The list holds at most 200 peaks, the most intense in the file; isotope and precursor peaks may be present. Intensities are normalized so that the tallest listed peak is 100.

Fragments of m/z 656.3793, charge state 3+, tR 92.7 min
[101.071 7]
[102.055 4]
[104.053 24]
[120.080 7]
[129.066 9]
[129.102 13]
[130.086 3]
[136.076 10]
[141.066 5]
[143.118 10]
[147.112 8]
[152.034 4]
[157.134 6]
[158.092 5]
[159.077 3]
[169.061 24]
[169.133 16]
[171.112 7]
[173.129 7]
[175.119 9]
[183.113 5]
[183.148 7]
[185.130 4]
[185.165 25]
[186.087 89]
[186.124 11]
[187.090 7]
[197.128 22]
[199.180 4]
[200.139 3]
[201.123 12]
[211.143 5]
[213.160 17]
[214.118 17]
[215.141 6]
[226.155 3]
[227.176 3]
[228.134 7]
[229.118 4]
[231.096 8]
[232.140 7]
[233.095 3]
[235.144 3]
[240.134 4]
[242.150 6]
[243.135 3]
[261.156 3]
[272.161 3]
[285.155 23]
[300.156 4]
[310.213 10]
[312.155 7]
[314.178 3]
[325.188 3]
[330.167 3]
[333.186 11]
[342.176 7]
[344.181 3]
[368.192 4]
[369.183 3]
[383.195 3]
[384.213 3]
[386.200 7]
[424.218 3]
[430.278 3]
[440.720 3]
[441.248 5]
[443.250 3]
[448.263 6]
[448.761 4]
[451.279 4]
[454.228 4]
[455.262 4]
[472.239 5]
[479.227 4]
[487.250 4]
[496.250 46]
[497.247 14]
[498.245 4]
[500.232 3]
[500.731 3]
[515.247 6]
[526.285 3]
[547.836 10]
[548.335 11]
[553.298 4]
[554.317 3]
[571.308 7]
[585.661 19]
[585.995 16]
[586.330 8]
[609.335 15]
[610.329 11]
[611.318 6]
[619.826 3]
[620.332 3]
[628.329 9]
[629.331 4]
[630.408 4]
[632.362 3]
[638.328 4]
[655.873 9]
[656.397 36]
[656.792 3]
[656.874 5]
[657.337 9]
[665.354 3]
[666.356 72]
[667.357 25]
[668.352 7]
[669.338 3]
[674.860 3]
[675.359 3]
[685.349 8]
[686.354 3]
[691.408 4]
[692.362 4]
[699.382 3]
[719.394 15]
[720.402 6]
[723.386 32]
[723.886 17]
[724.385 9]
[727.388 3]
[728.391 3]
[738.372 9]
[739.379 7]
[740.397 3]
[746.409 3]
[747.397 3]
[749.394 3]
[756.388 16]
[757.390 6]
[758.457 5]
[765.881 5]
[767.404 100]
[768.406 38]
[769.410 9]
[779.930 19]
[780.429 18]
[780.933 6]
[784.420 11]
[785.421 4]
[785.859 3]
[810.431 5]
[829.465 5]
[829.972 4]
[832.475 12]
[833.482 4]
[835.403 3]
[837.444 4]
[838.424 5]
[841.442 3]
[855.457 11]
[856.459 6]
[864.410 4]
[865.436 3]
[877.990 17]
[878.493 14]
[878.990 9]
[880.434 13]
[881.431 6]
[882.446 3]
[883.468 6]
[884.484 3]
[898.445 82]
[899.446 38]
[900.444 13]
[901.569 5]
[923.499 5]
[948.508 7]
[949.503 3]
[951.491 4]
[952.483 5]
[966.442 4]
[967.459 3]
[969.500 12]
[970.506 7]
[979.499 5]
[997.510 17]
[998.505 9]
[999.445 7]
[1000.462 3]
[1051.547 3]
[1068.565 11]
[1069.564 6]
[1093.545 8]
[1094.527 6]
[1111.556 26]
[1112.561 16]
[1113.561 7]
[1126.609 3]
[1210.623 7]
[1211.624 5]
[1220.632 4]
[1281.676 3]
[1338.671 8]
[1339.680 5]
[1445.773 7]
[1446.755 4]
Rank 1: VLPVLPKDC[Carbamidomethyl]IISDIASVK, 0.90
Mods: carbamidomethylation on C9
Chemical formula: C89H155N21O26S
Share of listed intensity explained: 21%
Order taken from the database: V1-L2, C9-I10, D13-V17
Annotated peaks:
y1-H2O	129.102
y1-NH3	130.086
y1	147.112
a2	185.165
b2	213.160
b3	310.213
y10^2	553.298
y16^3	585.661
y16^3 iso1	585.995
y16^3 iso2	586.330
y6	632.362
y12-NH3^2	666.356
y12^2	674.860
y12^2 iso1	675.359
y7	719.394
y7 iso1	720.402
y13^2	723.386
y13^2 iso1	723.886
y13^2 iso2	724.385
y14^2	779.930
y14^2 iso1	780.429
y14^2 iso2	780.933
y15^2	829.465
y15^2 iso1	829.972
y8	832.475
y8 iso1	833.482
y16^2	877.990
y16^2 iso1	878.493
y16^2 iso2	878.990
y11	1220.632
y13	1445.773
Probable second peptide in the scan: GQVTELGAVNVMTGIYTGR, 3+, precursor 656.01. Ions: y1 175.119, b2 186.087, y2 232.140, b3 285.155, y3 333.186, y4 496.250, b5 515.247, y5 609.335, b6 628.329, b7 685.349, b8 756.388, y7 767.404, b9 855.457, y8 898.445, b10 969.500, y9 997.510, b11 1068.565, y10 1111.556, y11 1210.623

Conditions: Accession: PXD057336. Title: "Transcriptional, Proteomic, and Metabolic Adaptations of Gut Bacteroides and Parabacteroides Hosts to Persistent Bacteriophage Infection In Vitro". Cleavage enzyme: trypsin. Mass spectrometer: Orbitrap Exploris 480. Fragmentation method: HCD.